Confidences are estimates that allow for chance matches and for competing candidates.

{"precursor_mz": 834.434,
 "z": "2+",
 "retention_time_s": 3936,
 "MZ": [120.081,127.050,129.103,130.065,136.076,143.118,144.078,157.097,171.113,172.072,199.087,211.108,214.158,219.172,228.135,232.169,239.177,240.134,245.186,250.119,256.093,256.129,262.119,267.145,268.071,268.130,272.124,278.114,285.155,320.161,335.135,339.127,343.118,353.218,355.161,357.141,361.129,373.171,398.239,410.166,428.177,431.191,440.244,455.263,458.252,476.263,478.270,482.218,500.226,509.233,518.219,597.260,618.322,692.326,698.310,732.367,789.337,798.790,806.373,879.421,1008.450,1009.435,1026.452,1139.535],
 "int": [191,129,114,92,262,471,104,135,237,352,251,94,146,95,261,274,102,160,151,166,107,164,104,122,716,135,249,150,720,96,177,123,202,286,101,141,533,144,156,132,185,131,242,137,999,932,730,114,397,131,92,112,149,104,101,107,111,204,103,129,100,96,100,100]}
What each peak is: y2 (245.186), b2 (157.097), b3 (272.124), b4 (373.171), b7 (692.326), b8 (806.373), b10 (1026.452), b11 (1139.535), y4-18 (398.239), b4-18 (355.161), b8-17 (789.337), b10-18 (1008.450), b10-17 (1009.435), a2 (129.103), immonium F (120.081), immonium Y (136.076)
Leading candidate: VGDTTAFNYGLLNGLL
Confidence: 75%
Not ruled out: VGDTTAFNYGILNGLL, 15%
Precursor neutral mass: 1666.853 Da

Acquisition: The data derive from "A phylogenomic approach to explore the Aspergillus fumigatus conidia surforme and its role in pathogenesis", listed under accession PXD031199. Conditions of this sample: material: conidial surface peptides (trypsin shaving); medium: potato dextrose agar. Proteins were cut into peptides with trypsin. The measurements were made on Q Exactive HF.